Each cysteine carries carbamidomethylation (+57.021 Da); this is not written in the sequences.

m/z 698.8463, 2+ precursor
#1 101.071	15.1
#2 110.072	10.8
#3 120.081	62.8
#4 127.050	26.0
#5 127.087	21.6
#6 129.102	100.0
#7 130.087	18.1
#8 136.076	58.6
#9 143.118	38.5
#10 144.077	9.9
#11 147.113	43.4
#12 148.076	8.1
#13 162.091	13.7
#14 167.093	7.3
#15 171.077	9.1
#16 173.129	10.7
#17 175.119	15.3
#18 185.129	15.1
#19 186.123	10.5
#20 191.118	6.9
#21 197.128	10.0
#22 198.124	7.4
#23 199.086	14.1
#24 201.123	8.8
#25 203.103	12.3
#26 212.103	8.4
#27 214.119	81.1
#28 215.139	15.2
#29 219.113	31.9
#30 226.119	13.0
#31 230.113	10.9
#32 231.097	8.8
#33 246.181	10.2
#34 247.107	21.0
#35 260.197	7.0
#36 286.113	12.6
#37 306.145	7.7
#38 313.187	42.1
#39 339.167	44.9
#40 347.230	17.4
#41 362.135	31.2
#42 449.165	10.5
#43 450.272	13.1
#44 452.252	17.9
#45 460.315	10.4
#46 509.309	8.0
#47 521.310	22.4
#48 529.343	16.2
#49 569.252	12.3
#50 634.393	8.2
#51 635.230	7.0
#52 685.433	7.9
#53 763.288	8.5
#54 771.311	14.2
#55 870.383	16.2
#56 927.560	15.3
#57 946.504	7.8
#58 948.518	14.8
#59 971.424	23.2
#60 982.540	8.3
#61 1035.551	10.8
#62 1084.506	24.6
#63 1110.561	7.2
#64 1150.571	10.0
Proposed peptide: [+26.0157]-YGDSGEQIAGFVK (85%)
Modifications: an acetaldehyde adduct on the N-terminus
Calculated monoisotopic mass: 1395.6670 Da
Intensity explained: 46%
Backbone bonds with an ion: 9 of 12
Source protein: Lysosomal protective protein (CTSA, P10619)
Position in protein: 430-442
Protein's organism: Homo sapiens
Measured neutral mass: 1395.678 Da
Residues the ladder does not order: Y1-G2, G5-E6, G10-F11
Fragment matches:
#1 101.071	15.1 "Q immonium"
#2 110.072	10.8 "?"
#3 120.081	62.8 "F immonium"
#4 127.050	26.0 "?"
#5 127.087	21.6 "?"
#6 129.102	100.0 "y1-H2O"
#7 130.087	18.1 "y1-NH3"
#8 136.076	58.6 "Y immonium"
#9 143.118	38.5 "?"
#10 144.077	9.9 "?"
#11 147.113	43.4 "y1"
#12 148.076	8.1 "?"
#13 162.091	13.7 "a1"
#14 167.093	7.3 "?"
#15 171.077	9.1 "?"
#16 173.129	10.7 "?"
#17 175.119	15.3 "?"
#18 185.129	15.1 "?"
#19 186.123	10.5 "?"
#20 191.118	6.9 "?"
#21 197.128	10.0 "?"
#22 198.124	7.4 "?"
#23 199.086	14.1 "?"
#24 201.123	8.8 "?"
#25 203.103	12.3 "?"
#26 212.103	8.4 "?"
#27 214.119	81.1 "?"
#28 215.139	15.2 "?"
#29 219.113	31.9 "a2"
#30 226.119	13.0 "?"
#31 230.113	10.9 "?"
#32 231.097	8.8 "?"
#33 246.181	10.2 "y2"
#34 247.107	21.0 "b2"
#35 260.197	7.0 "?"
#36 286.113	12.6 "?"
#37 306.145	7.7 "?"
#38 313.187	42.1 "int(QIA)"
#39 339.167	44.9 "?"
#40 347.230	17.4 "?"
#41 362.135	31.2 "b3"
#42 449.165	10.5 "b4"
#43 450.272	13.1 "y4"
#44 452.252	17.9 "?"
#45 460.315	10.4 "?"
#46 509.309	8.0 "?"
#47 521.310	22.4 "y5"
#48 529.343	16.2 "?"
#49 569.252	12.3 "?"
#50 634.393	8.2 "y6"
#51 635.230	7.0 "b6"
#52 685.433	7.9 "?"
#53 763.288	8.5 "b7"
#54 771.311	14.2 "?"
#55 870.383	16.2 "?"
#56 927.560	15.3 "?"
#57 946.504	7.8 "?"
#58 948.518	14.8 "y9"
#59 971.424	23.2 "?"
#60 982.540	8.3 "?"
#61 1035.551	10.8 "y10"
#62 1084.506	24.6 "?"
#63 1110.561	7.2 "?"
#64 1150.571	10.0 "y11"

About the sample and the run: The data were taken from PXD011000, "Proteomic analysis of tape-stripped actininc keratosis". The sample is from Homo sapiens. Sample details: material: skin stratum corneum (tape strip); clinical group: actinic keratosis lesion. For digestion, trypsin was used. Mass spectrometer: Q Exactive. Fragmentation method: HCD.